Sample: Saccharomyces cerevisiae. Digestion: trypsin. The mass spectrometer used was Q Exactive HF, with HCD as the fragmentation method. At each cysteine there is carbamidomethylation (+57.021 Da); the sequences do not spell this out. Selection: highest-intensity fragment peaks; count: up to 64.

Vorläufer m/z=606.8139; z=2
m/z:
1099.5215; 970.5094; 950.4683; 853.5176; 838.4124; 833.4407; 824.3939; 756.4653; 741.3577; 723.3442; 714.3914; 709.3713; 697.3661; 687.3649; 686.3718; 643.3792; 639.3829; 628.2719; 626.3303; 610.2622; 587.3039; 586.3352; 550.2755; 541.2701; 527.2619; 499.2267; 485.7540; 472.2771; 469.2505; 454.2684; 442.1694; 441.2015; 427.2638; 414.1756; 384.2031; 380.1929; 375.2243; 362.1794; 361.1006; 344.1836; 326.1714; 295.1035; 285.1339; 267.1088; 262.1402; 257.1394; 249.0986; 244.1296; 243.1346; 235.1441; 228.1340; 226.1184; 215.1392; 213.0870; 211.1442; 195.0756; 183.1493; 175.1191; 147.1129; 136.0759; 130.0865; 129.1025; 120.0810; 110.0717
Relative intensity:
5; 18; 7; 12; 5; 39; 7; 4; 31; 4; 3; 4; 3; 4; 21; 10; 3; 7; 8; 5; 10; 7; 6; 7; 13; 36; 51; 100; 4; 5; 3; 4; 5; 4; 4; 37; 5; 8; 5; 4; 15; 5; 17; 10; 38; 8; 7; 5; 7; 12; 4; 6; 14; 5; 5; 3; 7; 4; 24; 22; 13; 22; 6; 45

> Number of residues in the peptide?
10 residues in total.

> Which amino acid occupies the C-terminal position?
Lysine, written K.

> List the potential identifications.
IEHFVDPLDK (prob. 99%)

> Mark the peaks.
y4 472.2771, y8²⁺ 485.7540, immonium H 110.0717, y7 833.4407, y2 262.1402, b3 380.1929, internal-HFVD 499.2267, b6 741.3577, y1 147.1129, y1-H2O 129.1025, y6 686.3718, y8 970.5094, internal-HF 285.1339, internal-DPL 326.1714, a2 215.1392, b4 527.2619, y1-NH3 130.0865, y5 587.3039, internal-EH 267.1088, b3-H2O 362.1794, b5 626.3303, internal-HF-CO 257.1394, internal-PL-CO 183.1493, y9-H2O²⁺ 541.2701, b2 243.1346, internal-EH-H2O 249.0986, immonium F 120.0810, y9²⁺ 550.2755, y4-H2O 454.2684, y3 375.2243, y2-H2O 244.1296, internal-PL 211.1442, internal-DP 213.0870, b7 838.4124, internal-HFV 384.2031, b6-H2O 723.3442, internal-EHF 414.1756, internal-DPLD 441.2015

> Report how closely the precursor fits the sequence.
The error is -4.4 ppm, given a calculated m/z of 606.8166.

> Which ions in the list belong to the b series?
b2, b3, b4, b5, b6 and b7.